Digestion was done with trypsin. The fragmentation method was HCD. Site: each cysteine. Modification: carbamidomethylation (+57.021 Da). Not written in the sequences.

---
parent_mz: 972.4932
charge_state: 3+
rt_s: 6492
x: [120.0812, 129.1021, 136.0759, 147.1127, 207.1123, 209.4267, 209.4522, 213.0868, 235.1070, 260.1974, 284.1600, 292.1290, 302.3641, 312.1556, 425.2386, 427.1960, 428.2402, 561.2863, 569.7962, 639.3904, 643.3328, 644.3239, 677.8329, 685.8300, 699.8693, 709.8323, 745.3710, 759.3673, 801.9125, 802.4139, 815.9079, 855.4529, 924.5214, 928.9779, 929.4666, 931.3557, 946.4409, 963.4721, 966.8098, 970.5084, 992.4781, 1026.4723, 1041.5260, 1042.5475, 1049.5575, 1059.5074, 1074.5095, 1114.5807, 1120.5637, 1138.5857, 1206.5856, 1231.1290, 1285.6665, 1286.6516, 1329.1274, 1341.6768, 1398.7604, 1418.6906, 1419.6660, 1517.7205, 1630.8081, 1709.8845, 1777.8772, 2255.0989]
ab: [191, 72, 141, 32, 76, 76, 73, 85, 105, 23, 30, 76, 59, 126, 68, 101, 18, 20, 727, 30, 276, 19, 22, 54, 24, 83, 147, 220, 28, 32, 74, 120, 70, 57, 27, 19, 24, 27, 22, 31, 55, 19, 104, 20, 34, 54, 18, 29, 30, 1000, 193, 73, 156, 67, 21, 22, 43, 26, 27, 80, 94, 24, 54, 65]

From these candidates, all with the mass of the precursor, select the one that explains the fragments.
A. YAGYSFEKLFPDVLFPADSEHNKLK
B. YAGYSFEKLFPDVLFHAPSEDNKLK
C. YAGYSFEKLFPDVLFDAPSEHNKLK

A
Matching b and y ions: 30 for A, 25 for B and 28 for C.

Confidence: 99%
Annotated peaks: y1 at 147.1127; y2 at 260.1974; y5 at 639.3904; y7 at 855.4529; y7²⁺ at 428.2402; y8 at 970.5084; y9 at 1041.5260; y10 at 1138.5857; y10²⁺ at 569.7962; y11 at 1285.6665; y11²⁺ at 643.3328; y12 at 1398.7604; y12²⁺ at 699.8693; y15 at 1709.8845; y16²⁺ at 928.9779; y18²⁺ at 1049.5575; y21²⁺ at 1231.1290; b2 at 235.1070; b3 at 292.1290; b8 at 946.4409; b9 at 1059.5074; b10 at 1206.5856; b12 at 1418.6906; b12²⁺ at 709.8323; b13 at 1517.7205; b13²⁺ at 759.3673; b14 at 1630.8081; b14²⁺ at 815.9079; b15 at 1777.8772; b19²⁺ at 1074.5095; y1-H2O at 129.1021; y10-H2O at 1120.5637; y10-NH3²⁺ at 561.2863; b16-NH3²⁺ at 929.4666; a2 at 207.1123; parent-NH3³⁺ at 966.8098; int. PD at 213.0868; int. PDV at 312.1556; int. PDVL at 425.2386; immonium F at 120.0812; immonium Y at 136.0759